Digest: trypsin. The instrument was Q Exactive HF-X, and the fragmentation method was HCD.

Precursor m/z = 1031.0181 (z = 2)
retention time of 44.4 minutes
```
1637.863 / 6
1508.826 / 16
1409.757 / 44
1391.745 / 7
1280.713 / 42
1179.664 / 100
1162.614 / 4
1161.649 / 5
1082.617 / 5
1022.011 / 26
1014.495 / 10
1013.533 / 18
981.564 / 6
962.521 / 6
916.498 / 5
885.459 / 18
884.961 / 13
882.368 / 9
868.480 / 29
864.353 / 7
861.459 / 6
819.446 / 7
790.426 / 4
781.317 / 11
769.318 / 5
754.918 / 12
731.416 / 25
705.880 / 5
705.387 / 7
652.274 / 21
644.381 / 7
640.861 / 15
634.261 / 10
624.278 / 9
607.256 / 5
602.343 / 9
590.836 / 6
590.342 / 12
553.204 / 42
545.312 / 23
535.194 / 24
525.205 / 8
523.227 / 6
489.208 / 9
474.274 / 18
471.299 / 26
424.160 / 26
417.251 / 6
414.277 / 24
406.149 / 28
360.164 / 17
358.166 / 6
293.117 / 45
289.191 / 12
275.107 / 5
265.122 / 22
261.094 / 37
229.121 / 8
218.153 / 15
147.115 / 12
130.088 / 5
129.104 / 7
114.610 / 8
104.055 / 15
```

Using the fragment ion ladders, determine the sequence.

Precursor m/z = 1031.0181, charge = 2+, neutral mass = 2060.022 Da.

The y ions, taken from the C-terminus, build up from water plus a proton (19.018):
y1 147.115: +128.097 = K
y2 218.153: +71.038 = A
y3 289.191: +71.038 = A
y 417.251: +128.060 = possibly Q, or A + G
y 474.274: +57.023 = G
y 545.312: +71.038 = A
y 644.381: +99.069 = V
y 731.416: +87.035 = S
y 868.480: +137.064 = H
y 981.564: +113.084 = L/I
y 1082.617: +101.053 = T
y 1179.664: +97.047 = P
y 1280.713: +101.049 = T
y 1409.757: +129.044 = E
y 1508.826: +99.069 = V
y 1637.863: +129.037 = E
Step from the final y ion to the whole peptide (MH+): 423.17 = an unresolved gap

b ladder, read from the N-terminal end, beginning with a proton (1.007):
b2 293.117: +292.110 = possibly E + Y
b3 424.160: +131.043 = M
b4 553.204: +129.044 = E
b5 652.274: +99.070 = V
b6 781.317: +129.043 = E
b7 882.368: +101.051 = T

So far the sequence reads [292.110 Da]MEVETPTLHSVAG[128.060 Da]AAK, with masses in place of the unread parts. Mass does not tell L from I, so L stands for either.

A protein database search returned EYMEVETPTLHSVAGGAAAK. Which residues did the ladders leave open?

EY accounts for the 292.110 gap (calc. 292.106).
GA accounts for the 128.060 gap (calc. 128.059).
Its calculated mass is 2059.988 Da, and the precursor gives 2060.022.

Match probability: 99%
Explained peaks: 1179.664: y13, 293.117: b2, 1409.757: y15, 553.204: b4, 1280.713: y14, 261.094: int ME, 868.480: y10, 406.149: b3-H2O, 1022.011: parent-H2O^2+, 424.160: b3, 731.416: y9, 535.194: b4-H2O, 545.312: y7, 265.122: a2, 652.274: b5, 885.459: y18^2+ 13C, 474.274: y6, 360.164: int MEV, 1508.826: y16, 104.055: Imm-M, 218.153: y2, 640.861: y14^2+, 884.961: y18^2+, 754.918: y16^2+, 147.115: y1, 289.191: y3, 590.342: y13^2+, 781.317: b6, 634.261: b5-H2O, 489.208: int MEVE, 624.278: a5, 882.368: b7, 525.205: a4, 229.121: int EV, 644.381: y8, 819.446: y17^2+, 1391.745: y15-H2O, 705.387: y15^2+, 129.104: y1-H2O, 864.353: b7-H2O, 358.166: int EVE, 417.251: y5, 981.564: y11, 523.227: int YMEV, 1637.863: y17, 275.107: b2-H2O, 130.088: y1-NH3, 1161.649: y13-H2O, 1082.617: y12